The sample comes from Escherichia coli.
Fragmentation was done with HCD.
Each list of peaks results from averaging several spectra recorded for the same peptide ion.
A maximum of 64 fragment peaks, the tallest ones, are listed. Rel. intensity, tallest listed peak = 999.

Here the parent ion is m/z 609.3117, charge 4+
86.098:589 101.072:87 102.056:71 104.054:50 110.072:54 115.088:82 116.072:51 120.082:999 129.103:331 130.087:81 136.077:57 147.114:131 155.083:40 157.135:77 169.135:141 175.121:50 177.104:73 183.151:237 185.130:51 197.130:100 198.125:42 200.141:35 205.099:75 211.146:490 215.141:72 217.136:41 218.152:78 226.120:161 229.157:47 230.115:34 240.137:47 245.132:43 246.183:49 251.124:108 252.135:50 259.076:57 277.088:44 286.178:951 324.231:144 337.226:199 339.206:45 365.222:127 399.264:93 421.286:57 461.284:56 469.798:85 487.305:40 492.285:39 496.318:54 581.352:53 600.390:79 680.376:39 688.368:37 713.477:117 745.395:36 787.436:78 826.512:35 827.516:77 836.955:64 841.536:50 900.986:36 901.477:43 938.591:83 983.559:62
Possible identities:
#1 FGGN[+0.9840]EKQALELPRELFEEQAK	0.90
Modified residues: deamidation on N4 | Molecular formula: C108H168N28O36 | Bonds covered: 6 of 20 | Order not fixed by the main ion series: F1-G2, G3-K6, A8-E10, L11-Q19
Peak labels: 86.098: L/I immonium, 101.072: Q immonium, 102.056: E immonium, 120.082: F immonium, 129.103: y1-H2O, 130.087: y1-NH3, 147.114: y1, 177.104: a2, 200.141: y2-H2O, 205.099: b2, 218.152: y2, 680.376: y11 2+, 836.955: y14 2+, 900.986: y15 2+, 901.477: y15 2+ iso1